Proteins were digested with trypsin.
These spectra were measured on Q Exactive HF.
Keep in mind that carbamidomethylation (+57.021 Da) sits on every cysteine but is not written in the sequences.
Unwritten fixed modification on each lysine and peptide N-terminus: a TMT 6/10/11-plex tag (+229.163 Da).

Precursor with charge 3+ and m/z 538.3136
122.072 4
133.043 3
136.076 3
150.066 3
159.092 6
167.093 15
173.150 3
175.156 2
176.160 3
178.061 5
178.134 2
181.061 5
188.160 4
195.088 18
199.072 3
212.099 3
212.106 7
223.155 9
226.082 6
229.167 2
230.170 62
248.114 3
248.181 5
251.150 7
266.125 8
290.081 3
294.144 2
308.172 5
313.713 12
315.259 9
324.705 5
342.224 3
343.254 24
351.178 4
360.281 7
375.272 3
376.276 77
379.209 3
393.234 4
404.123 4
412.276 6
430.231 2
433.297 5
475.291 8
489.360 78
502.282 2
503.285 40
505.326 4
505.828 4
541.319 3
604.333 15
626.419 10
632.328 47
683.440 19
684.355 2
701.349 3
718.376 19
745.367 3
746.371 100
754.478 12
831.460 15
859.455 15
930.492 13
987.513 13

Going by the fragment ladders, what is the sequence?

The precursor at m/z 538.3136 with charge 3+ has a neutral mass of 1611.919 Da.

Start at 19.018 (water plus a proton) and follow the y series from the C-terminus:
y1 376.276: +357.258 = K(+229.16)
y2 489.360: +113.084 = L/I
y3 626.419: +137.059 = H
y4 683.440: +57.021 = G
y5 754.478: +71.038 = A
Remainder from the last y ion to MH+: 858.45 = a gap, left open

b ladder, read from the N-terminal end, beginning with a proton (1.007):
b1 343.254: +342.247 = L/I with the terminal +229.16
b2 503.285: +160.031 = C(+57.02)
b3 632.328: +129.043 = E
b4 746.371: +114.043 = N
b5 859.455: +113.084 = L/I
b6 930.492: +71.037 = A
b7 987.513: +57.021 = G
Beyond the last b ion, up to the whole peptide (MH+, less water): 607.40 = a gap, left open

Record: peptide LCENIAGHLK, matched; mass 1611.917 Da, calculated. The steps do not tell L from I, so the letters chosen there are not shown by the ladders.

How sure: very high, 99%
What each peak is: y1 at 376.276, y2 at 489.360, y3 at 626.419, y3++ at 313.713, y4 at 683.440, y4++ at 342.224, y5 at 754.478, b1 at 343.254, b2 at 503.285, b3 at 632.328, b4 at 746.371, b5 at 859.455, b6 at 930.492, b7 at 987.513, a1 at 315.259, a2 at 475.291, a3 at 604.333, a4 at 718.376, a5 at 831.460, internal GH-CO at 167.093, internal GH at 195.088, internal HL-CO at 223.155, internal HL at 251.150, internal AGH at 266.125, internal CE at 290.081, internal GHL at 308.172, internal IAGH at 379.209, internal CEN at 404.123, immonium C(cam) at 133.043, whole tag at 230.170